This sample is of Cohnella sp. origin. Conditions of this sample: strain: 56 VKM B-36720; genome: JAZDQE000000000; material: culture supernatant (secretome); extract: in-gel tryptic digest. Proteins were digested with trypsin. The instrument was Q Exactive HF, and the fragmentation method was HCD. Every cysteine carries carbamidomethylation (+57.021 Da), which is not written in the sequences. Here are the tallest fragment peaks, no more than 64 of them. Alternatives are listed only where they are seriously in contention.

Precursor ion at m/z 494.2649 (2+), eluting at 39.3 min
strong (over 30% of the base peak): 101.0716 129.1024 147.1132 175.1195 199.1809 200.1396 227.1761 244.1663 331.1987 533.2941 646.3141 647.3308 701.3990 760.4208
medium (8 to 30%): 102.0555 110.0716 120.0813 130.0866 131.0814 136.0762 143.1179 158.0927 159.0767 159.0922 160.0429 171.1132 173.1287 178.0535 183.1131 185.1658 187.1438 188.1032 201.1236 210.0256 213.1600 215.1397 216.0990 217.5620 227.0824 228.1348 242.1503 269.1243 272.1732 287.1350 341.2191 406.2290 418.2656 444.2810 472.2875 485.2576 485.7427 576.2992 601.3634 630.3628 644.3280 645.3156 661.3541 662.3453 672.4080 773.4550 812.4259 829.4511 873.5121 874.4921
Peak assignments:
101.07,imm. Q
129.10,y1-H2O
130.09,y1-NH3
131.08,a2
147.11,y1
159.08,b2
159.09,imm. W
244.17,y2
269.12,b3-H2O
287.14,b3
331.20,y3
406.23,y7-H2O(2+)
444.28,y4
485.26,p-H2O(2+)
630.36,y5
701.40,y6
812.43,y7-NH3
829.45,y7
Candidate: ASQAWLSPK, probable
Elemental formula: C45H70N12O13; Theoretical neutral mass: 986.5185 Da; Matched intensity: 28%; Protein match: ABC transporter substrate-binding protein (KB449_15120, A0ABT6THI5); Position in protein: 305-313; Observed mass: 986.515 Da